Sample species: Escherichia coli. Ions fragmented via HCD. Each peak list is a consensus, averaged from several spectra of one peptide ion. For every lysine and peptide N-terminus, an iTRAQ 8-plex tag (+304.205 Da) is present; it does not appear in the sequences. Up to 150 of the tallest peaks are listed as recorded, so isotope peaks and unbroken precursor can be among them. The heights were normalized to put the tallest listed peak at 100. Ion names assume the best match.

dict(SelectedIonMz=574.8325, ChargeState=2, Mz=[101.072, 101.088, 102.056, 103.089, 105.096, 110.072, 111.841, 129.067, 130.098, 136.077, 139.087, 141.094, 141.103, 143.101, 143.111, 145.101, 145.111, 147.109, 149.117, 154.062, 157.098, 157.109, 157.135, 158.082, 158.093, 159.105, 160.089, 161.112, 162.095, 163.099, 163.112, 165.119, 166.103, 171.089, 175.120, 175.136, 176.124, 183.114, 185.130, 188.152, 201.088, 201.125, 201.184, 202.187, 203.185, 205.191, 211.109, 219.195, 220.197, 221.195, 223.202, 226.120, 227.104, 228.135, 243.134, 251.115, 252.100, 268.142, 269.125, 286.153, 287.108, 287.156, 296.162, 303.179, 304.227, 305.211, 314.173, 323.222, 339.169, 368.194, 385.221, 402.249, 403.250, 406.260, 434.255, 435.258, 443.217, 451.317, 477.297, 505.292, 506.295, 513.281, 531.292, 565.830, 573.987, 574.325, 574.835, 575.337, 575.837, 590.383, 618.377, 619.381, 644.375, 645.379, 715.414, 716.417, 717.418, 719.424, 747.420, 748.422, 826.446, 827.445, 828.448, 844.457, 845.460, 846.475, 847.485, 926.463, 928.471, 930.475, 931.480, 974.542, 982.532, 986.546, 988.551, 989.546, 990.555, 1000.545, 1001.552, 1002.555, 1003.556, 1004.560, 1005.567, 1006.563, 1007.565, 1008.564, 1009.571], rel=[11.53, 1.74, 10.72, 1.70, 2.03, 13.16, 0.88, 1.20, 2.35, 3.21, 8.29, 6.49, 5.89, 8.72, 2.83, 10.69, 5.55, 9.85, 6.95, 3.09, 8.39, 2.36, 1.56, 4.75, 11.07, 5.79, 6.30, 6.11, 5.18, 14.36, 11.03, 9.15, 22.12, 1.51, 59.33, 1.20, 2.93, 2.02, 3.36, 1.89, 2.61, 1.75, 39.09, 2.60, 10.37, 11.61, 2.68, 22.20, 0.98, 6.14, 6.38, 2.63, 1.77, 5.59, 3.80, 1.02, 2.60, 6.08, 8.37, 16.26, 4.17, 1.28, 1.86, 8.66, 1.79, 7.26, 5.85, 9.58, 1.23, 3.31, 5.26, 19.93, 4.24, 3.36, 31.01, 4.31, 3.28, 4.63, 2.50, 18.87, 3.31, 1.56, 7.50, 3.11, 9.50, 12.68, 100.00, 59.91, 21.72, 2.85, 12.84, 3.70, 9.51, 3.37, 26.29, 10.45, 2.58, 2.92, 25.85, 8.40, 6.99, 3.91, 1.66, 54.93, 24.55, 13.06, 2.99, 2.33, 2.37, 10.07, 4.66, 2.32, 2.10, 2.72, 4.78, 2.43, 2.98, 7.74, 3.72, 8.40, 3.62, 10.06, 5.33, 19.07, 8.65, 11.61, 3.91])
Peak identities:
m/z 175.120: y1
m/z 303.179: y2
m/z 402.249: y3
m/z 531.292: y4
m/z 644.375: y5
m/z 715.414: y6
m/z 434.255: b1
m/z 505.292: b2
m/z 618.377: b3
m/z 747.420: b4
m/z 846.475: b5
m/z 974.542: b6
m/z 157.109: y1-H2O
m/z 158.093: y1-NH3
m/z 286.153: y2-NH3
m/z 385.221: y3-NH3
m/z 513.281: y4-H2O
m/z 314.173: y5-NH3^2
m/z 406.260: a1
m/z 477.297: a2
m/z 590.383: a3
m/z 719.424: a4
m/z 565.830: parent-H2O^2
m/z 574.835: parent^2
m/z 101.072: immonium Q
m/z 102.056: immonium E
m/z 305.211: intact tag
m/z 176.124: y1 M+1
m/z 287.156: y2-NH3 M+1
m/z 403.250: y3 M+1
m/z 435.258: b1 M+1
m/z 506.295: b2 M+1
m/z 575.337: parent^2 M+1
m/z 575.837: parent^2 M+2
m/z 619.381: b3 M+1
m/z 645.379: y5 M+1
m/z 716.417: y6 M+1
m/z 717.418: y6 M+2
m/z 748.422: b4 M+1
m/z 847.485: b5 M+1
Putative peptide: EALEVQR
Probability correct: 99%
Other possibilities: nothing close
Theoretical neutral mass: 1147.6504 Da; Cleavages seen: 6 of 6; Protein match: Aminomethyltransferase (gcvT, P27248); Protein positions: 268-274; Organism: Escherichia coli; Residues the ladder does not order: none